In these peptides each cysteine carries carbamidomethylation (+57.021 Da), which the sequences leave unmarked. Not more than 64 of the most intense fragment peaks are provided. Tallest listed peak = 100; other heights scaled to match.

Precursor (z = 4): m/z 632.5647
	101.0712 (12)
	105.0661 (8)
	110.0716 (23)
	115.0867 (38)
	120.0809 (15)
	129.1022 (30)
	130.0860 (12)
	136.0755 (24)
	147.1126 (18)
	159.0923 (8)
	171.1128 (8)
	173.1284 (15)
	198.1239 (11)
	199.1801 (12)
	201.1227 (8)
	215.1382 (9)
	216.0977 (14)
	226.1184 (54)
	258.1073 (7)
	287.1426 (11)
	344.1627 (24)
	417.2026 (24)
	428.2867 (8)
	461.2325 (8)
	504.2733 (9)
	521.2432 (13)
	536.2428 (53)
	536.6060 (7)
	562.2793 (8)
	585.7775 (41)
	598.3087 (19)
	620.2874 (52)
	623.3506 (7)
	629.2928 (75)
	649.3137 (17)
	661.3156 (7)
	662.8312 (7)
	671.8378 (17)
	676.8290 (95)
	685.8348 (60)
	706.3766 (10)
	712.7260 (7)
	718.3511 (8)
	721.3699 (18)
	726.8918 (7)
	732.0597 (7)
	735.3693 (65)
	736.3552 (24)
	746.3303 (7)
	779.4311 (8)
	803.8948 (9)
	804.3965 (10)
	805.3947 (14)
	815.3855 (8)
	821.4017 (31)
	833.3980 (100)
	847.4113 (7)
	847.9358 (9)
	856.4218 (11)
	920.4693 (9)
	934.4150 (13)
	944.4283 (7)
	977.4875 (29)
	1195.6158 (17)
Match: RENFCNIHVSLVPQPSSTGEQK (prob. 0.99)
Matched intensity: 64%; Source protein: CTP synthase 1 (CTPS1, P17812); Location: 172-193; Taxon: Homo sapiens; Stretches of unproven order: R1-I7, P13-Q14, P15-S16, G19-Q21
Matched peaks: 147.1126 y1, 461.2325 y4, 562.2793 y5, 649.3137 y6, 833.3980 y8, 417.2026 y8^2, 934.4150 b7, 536.2428 b8^2, 585.7775 b9^2, 629.2928 b10^2, 685.8348 b11^2, 735.3693 b12^2, 129.1022 y1-18, 130.0860 y1-17, 815.3855 y8-18, 944.4283 y9-17, 521.2432 y10-17^2, 620.2874 b10-18^2, 676.8290 b11-18^2, 173.1284 internal SL-28, 198.1239 internal PQ-28, 201.1227 internal SL, 226.1184 internal PQ, 258.1073 internal EQ, 101.0712 imm(Q), 110.0716 imm(H), 120.0809 imm(F)

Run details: The analysed material came from Homo sapiens. Conditions of this sample: material: brain; extract: sarkosyl-insoluble fraction; method: label-free LC-MS/MS, Q Exactive Plus. Proteins were cut into peptides with trypsin. The experiment used HCD for fragmentation.